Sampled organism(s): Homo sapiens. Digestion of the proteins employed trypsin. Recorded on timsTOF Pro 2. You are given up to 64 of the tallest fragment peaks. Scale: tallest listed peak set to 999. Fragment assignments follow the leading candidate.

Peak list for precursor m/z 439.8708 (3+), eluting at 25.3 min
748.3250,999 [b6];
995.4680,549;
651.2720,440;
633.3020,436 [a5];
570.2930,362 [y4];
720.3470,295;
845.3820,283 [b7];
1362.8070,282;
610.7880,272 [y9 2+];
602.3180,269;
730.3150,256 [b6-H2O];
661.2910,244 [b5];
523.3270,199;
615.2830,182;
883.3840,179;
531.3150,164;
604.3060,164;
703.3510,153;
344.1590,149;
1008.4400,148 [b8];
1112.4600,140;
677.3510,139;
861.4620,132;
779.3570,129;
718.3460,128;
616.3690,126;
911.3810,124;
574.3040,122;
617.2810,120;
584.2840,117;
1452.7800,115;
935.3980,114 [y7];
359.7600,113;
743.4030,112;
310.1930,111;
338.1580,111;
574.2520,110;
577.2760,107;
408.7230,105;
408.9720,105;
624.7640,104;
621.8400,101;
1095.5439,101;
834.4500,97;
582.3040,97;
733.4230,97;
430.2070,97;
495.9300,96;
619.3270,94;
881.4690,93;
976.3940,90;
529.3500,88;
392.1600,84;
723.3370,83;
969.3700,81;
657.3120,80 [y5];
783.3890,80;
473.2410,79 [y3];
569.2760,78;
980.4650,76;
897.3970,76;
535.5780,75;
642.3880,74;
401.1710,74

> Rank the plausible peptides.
{"PERDYSPYYK": 0.99}